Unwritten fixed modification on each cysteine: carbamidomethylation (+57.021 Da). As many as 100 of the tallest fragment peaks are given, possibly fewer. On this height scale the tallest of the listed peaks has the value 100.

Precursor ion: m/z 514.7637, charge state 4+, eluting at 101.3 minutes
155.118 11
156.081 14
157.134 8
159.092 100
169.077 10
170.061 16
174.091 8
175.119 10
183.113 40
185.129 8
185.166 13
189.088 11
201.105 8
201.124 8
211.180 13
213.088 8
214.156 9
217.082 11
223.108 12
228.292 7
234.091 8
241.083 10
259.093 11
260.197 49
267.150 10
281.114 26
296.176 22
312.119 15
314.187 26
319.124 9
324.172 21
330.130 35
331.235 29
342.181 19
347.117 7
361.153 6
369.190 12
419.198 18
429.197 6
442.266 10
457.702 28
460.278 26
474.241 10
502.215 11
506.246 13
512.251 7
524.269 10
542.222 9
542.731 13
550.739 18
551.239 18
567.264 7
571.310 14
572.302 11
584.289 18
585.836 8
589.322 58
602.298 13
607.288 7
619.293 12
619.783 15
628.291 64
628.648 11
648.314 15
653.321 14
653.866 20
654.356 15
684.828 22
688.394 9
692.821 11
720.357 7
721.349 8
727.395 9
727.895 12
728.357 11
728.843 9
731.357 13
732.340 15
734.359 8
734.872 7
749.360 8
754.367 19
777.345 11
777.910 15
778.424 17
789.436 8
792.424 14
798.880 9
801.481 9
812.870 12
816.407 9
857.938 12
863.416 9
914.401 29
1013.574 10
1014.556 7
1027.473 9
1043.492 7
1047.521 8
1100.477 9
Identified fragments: {"y2": 260.20, "y3": 331.24, "y4": 460.28, "y5": 589.32, "y6": 688.39, "y7": 801.48, "y11(2+)": 653.87, "y12(2+)": 727.40, "y13(2+)": 777.91, "y14(2+)": 857.94, "y14(3+)": 572.30, "b2": 342.18, "b3": 502.22, "b7": 1043.49, "b9(2+)": 628.29, "b9(3+)": 419.20, "b10(2+)": 684.83, "b11(2+)": 734.36, "b12(2+)": 798.88, "b13(2+)": 863.42, "y4-H2O": 442.27, "y5-H2O": 571.31, "b2-H2O": 324.17, "b9-H2O(2+)": 619.29, "b9-NH3(2+)": 619.78, "a2": 314.19, "internal AI-CO": 157.13, "internal AI": 185.13, "internal PD": 213.09, "internal EE-H2O": 241.08, "internal EE": 259.09, "internal EEA-H2O": 312.12, "internal WC-CO": 319.12, "internal EEA": 330.13, "internal WC": 347.12, "internal RPD": 369.19, "internal VEEA": 429.20, "internal HRPD": 506.25, "imm W": 159.09, "y12(2+) 13C": 727.90}
Proposed peptides:
1) [Acetyl]-LWCTFHRPDLVEEAIK - 65%
Precursor neutral mass: 2055.026 Da

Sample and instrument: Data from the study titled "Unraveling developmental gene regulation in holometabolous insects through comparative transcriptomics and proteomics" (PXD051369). The material is from Bombyx mori. Recorded for this sample: material: whole animal; time: egg, freshly laid (white); stage: egg. Peptides were produced with trypsin as the protease. Spectra were recorded on Orbitrap Exploris 480 using HCD fragmentation.